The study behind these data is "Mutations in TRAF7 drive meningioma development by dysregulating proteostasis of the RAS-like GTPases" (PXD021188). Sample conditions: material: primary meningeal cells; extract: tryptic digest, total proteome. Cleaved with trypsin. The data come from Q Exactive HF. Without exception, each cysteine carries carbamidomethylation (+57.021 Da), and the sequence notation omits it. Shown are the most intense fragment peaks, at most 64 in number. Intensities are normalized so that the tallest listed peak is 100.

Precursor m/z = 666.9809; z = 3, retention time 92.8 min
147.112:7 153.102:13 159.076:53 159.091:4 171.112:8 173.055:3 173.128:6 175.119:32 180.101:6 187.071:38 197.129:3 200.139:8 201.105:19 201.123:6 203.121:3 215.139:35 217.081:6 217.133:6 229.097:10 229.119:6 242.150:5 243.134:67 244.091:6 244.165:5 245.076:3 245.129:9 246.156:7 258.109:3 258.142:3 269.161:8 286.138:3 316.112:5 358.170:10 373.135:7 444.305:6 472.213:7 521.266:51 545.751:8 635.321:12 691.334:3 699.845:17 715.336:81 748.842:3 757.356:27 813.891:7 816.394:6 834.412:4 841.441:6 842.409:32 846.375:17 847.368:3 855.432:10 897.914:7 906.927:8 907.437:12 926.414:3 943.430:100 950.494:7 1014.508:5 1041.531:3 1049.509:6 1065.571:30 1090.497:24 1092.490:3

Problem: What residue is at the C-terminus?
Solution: That is arginine (R).

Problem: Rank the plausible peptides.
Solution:
1. DAEGLDEIDHAEMELRR [almost certain]

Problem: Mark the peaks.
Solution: 159.076 (a2); 175.119 (y1); 187.071 (b2); 258.109 (AEG internal); 286.138 (GLD internal); 316.112 (b3); 373.135 (b4); 444.305 (y3); 521.266 (y8^2); 635.321 (y10^2); 691.334 (y11-NH3^2); 699.845 (y11^2); 748.842 (y12-NH3^2); 757.356 (y12^2); 813.891 (y13^2); 842.409 (y14^2); 906.927 (y15^2); 907.437 (y15^2 13C); 1041.531 (y8)

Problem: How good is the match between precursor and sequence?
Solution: The m/z should be 666.9777 in theory, so the error is +4.8 ppm.

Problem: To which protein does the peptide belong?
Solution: Plasma membrane calcium-transporting ATPase 4 (ATP2B4, P23634), residues 1072 to 1088.

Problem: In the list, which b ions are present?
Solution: b2, b3 and b4.

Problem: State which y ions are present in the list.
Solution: y1, y3, y8, y10, y11, y12, y13, y14 and y15.